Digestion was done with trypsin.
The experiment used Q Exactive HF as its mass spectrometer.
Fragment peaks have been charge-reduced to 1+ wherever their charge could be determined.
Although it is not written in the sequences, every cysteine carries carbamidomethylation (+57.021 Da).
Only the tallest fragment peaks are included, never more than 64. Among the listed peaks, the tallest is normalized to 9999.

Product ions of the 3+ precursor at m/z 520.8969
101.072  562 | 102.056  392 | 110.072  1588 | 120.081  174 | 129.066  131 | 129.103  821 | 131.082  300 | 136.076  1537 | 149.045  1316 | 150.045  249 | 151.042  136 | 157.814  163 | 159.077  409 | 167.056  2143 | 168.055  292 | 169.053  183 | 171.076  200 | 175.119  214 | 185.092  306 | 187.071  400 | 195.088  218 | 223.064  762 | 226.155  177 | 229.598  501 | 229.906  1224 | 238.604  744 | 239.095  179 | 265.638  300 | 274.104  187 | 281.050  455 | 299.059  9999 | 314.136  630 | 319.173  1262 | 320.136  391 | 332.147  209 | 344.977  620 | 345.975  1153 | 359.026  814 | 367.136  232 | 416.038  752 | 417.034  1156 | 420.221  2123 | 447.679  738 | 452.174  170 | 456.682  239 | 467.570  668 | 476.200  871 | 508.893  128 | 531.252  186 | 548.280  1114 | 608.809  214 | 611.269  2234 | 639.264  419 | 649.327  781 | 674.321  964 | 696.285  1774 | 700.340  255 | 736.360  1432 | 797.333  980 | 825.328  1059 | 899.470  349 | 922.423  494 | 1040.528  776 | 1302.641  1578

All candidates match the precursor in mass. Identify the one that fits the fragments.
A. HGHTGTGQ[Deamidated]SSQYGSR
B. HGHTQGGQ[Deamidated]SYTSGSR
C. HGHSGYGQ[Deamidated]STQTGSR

Option: C; peptide: HGHSGYGQ[Deamidated]STQTGSR. Matched b and y ions: 5 for A, 4 for B and 16 for C.

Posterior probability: 0.99
Fragment annotation: Q immonium (101.072), H immonium (110.072), Y immonium (136.076), y(1) (175.119), b(2) (195.088), b(5)-H2O(2+) (229.598), b(5)(2+) (238.604), y(5)-H2O(2+) (265.638), int(GQ[Deamidated]S) (274.104), b(3)-H2O (314.136), y(3) (319.173), b(6)(2+) (320.136), b(3) (332.147), y(4) (420.221), b(9)-H2O(2+) (447.679), b(9)(2+) (456.682), b(5) (476.200), y(5)-NH3 (531.252), y(5) (548.280), a(6) (611.269), b(6) (639.264), y(6) (649.327), b(7) (696.285), y(7) (736.360), a(8) (797.333), b(8) (825.328), y(9) (922.423)